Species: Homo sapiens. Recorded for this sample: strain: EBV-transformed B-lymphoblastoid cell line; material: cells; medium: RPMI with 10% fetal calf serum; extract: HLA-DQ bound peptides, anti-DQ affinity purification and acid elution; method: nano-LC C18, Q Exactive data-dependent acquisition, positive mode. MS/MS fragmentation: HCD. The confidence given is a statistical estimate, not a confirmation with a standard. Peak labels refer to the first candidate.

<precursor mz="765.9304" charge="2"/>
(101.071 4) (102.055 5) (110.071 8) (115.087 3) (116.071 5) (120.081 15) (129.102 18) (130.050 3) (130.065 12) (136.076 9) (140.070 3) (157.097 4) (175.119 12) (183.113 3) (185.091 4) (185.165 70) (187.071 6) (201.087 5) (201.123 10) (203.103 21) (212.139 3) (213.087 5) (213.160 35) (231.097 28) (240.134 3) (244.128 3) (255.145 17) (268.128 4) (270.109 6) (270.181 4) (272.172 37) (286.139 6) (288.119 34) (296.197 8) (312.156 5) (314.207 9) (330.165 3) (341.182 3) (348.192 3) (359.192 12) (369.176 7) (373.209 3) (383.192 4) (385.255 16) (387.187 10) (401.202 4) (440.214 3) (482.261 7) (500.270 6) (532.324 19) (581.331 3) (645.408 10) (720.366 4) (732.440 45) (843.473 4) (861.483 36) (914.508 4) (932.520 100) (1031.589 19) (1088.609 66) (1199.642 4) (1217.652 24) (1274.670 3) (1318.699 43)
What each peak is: Imm-E 102.055, Imm-F 120.081, int(GV-CO) 129.102, int(GV) 157.097, y1 175.119, int(VT-H2O) 183.113, a2 185.165, int(EG) 187.071, int(AE) 201.087, int(VT) 201.123, int(TE-CO) 203.103, int(TE-H2O) 213.087, b2 213.160, int(TE) 231.097, y2-NH3 255.145, int(EGV-H2O) 268.128, int(TEG-H2O) 270.109, y2 272.172, int(EGV) 286.139, int(TEG) 288.119, b3-H2O 296.197, int(VTE-H2O) 312.156, b3 314.207, int(VTE) 330.165, int(SLF) 348.192, y3 385.255, int(VTEG) 387.187, int(AESL) 401.202, b5-H2O 482.261, b5 500.270, y4 532.324, b6-H2O 581.331, y5 645.408, y6 732.440, y7-H2O 843.473, y7 861.483, y8-H2O 914.508, y8 932.520, y9 1031.589, y10 1088.609, y11-H2O 1199.642, y11 1217.652, y12 1318.699
Match: LVTEGVAESLFLPR
Confidence in the match: very strong
Chemical formula: C70H115N17O21 | Calculated monoisotopic mass: 1529.8453 Da | Intensity explained: 88% | From protein: HLA class II histocompatibility antigen, DP alpha 1 chain (HLA-DPA1, P20036) | Residues: 158-171 | Neutral mass: 1529.846 Da | Order not shown by the fragments: L1-V2